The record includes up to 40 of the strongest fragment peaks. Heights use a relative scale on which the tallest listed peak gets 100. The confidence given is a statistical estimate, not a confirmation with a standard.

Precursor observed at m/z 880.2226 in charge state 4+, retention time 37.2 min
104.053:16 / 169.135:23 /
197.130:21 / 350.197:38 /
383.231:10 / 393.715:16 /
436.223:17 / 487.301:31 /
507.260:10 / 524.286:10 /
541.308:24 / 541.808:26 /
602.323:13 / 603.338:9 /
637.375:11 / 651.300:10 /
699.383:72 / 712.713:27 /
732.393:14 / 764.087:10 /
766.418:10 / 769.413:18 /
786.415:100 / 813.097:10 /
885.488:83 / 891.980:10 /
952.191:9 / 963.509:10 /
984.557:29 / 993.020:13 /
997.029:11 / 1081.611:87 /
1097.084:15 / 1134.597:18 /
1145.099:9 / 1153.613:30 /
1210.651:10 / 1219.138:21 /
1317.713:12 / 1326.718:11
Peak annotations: y5 at 487.301, y6 +D at 602.323, y7 +P at 699.383, y7 2+ at 350.197, y8 +S at 786.415, y8 2+ at 393.715, y9 +V at 885.488, y10 +V at 984.557, y11 +P at 1081.611, y11 2+ at 541.308, b6 at 524.286, b7 +L at 637.375, b8 +E at 766.418, b23 2+ at 1153.613, b23 3+ at 769.413, b24 2+ +M at 1219.138, b24 3+ at 813.097, y26-NH3 2+ at 1317.713, b5-NH3 at 436.223, b6-NH3 at 507.260, b23-NH3 2+ at 1145.099, int. PV-CO at 169.135, int. PV at 197.130, int. PVVS at 383.231, imm M at 104.053, y11 2+ M+1 at 541.808
Match: LGPNAALETFLIDKGSAHGVTVNMPVVSPDGVVGR
Confidence in the match: fairly confident
Chemical formula: C155H253N43O48S
Explained intensity: 81%
Cleavages seen: 11 of 34
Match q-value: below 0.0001
Protein match: Cell shape-determining protein MreC (mreC, A0A4P6I4V6)
Location: 79-113
Observed mass: 3516.861 Da

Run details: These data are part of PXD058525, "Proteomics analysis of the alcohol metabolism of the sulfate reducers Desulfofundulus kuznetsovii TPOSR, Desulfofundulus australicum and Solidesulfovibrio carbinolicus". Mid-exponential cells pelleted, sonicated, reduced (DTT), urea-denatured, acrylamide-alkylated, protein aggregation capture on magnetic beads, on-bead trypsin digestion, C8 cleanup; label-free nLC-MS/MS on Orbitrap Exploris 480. Proteins were subjected to digestion with trypsin. The instrument was Orbitrap Exploris 480, and the fragmentation method was HCD.